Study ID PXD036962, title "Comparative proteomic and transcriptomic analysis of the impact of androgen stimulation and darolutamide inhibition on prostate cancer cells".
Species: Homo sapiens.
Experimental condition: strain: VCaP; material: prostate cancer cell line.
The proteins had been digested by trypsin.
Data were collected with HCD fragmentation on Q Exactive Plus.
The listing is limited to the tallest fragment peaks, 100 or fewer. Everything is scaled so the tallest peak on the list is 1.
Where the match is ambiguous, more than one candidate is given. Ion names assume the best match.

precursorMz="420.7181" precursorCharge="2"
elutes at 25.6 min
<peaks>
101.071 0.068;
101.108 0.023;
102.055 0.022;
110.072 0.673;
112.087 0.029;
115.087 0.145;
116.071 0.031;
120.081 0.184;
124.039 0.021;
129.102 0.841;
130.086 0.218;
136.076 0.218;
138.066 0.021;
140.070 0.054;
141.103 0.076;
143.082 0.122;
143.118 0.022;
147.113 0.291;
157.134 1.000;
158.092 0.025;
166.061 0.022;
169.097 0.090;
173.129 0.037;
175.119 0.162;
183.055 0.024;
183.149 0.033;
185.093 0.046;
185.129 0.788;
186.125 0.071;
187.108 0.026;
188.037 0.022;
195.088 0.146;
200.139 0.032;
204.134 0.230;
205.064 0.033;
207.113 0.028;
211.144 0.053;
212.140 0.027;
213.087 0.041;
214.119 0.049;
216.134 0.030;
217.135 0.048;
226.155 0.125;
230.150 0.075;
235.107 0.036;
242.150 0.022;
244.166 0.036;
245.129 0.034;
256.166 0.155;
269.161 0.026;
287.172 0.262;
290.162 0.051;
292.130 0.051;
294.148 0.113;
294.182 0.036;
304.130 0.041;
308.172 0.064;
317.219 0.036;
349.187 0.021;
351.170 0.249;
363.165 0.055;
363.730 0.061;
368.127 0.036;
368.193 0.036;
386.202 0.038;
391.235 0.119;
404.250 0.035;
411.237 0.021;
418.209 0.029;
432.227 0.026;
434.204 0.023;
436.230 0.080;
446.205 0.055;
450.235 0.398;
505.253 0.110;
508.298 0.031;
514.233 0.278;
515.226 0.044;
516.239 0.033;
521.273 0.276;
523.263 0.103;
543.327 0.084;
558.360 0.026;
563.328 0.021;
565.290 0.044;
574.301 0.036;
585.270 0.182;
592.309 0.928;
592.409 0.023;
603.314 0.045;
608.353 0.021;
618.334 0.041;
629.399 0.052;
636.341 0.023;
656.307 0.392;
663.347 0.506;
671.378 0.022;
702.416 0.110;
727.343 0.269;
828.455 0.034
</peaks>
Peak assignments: 101.108 immonium K; 129.102 y1-H2O; 130.086 y1-NH3; 136.076 immonium Y; 147.113 y1; 157.134 a2; 185.129 b2; 214.119 int. AAA; 230.150 y2-CH4SO; 256.166 b3; 287.172 y3-CH4SO; 292.130 int. AYG; 294.148 y2; 351.170 y3; 363.165 int. AAYG; 368.127 int. YGM(ox); 450.235 y4-CH4SO; 514.233 y4; 521.273 y5-CH4SO; 585.270 y5; 592.309 y6-CH4SO; 656.307 y6; 663.347 y7-CH4SO; 727.343 y7
Peptide call: LAAAYGM(ox)K
Conf.: secure, 99%
Modifications: oxidation on M7 | Calculated monoisotopic mass: 839.4211 Da | Precursor mass error: +0.6 ppm | Explained intensity: 62% | Backbone bonds with an ion: 7 of 7 | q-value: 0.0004 | Protein's organism: Homo sapiens | Measured neutral mass: 839.422 Da
Apparently also in the isolation window: HGLQSLGK (2+), giving 195.088 b2; 204.134 y2; 308.172 b3; 317.219 y3; 404.250 y4; 436.230 b4; 523.263 b5; 702.416 y7